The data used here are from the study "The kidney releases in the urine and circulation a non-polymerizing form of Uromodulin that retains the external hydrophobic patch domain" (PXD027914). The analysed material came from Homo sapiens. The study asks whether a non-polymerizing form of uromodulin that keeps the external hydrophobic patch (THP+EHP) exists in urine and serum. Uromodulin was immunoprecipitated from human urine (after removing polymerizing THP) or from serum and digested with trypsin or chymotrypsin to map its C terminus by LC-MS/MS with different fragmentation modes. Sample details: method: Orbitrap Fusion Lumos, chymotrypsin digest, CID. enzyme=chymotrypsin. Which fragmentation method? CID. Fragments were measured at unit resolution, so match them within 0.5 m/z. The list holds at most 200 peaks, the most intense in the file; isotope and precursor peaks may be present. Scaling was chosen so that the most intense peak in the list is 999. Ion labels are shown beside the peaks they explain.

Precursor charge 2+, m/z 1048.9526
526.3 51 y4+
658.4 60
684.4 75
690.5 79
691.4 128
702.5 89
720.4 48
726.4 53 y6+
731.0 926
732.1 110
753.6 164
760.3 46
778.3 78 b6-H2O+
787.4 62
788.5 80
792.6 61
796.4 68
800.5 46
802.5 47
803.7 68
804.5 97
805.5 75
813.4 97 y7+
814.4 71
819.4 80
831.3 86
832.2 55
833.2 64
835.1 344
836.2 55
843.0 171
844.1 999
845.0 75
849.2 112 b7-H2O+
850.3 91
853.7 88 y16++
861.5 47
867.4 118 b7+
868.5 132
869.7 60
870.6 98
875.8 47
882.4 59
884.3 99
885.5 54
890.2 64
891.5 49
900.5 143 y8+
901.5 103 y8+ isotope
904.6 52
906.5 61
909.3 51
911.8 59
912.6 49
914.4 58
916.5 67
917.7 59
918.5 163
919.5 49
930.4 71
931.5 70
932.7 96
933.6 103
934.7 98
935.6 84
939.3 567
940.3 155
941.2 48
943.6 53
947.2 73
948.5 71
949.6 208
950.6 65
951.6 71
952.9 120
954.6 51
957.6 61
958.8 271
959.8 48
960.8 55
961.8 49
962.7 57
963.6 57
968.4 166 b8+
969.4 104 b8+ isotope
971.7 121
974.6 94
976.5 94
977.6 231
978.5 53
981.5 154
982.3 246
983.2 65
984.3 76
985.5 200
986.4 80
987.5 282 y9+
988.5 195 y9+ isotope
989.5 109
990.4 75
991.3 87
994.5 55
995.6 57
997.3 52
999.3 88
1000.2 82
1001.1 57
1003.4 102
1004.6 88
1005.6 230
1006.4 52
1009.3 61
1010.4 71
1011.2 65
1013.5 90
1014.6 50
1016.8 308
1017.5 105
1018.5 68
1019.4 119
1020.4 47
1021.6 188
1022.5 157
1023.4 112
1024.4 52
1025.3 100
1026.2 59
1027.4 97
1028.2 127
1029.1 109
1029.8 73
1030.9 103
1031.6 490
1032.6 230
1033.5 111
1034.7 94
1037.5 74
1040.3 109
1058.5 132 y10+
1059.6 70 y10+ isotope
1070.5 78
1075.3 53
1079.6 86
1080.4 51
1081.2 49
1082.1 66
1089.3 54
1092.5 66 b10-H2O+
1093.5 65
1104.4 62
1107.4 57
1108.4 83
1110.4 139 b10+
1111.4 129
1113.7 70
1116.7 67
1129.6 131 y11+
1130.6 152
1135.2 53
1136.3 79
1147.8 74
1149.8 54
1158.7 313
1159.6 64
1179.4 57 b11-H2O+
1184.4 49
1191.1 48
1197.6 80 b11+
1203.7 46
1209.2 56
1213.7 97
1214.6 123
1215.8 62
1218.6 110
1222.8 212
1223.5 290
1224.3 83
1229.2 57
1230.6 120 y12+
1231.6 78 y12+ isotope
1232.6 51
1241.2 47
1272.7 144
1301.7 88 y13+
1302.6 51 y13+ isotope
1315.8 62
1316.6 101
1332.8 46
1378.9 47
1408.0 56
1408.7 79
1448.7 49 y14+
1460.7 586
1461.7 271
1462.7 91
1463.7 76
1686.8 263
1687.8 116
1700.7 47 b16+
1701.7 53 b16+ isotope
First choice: DFEQEM(ox)ATAASSSSLEKSY
ID confidence: very high
Close rivals: none
Chemical formula: C87H133N21O37S | Monoisotopic mass: 2095.8892 Da | Precursor mass error: +0.7 ppm | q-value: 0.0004 | Observed mass: 2095.891 Da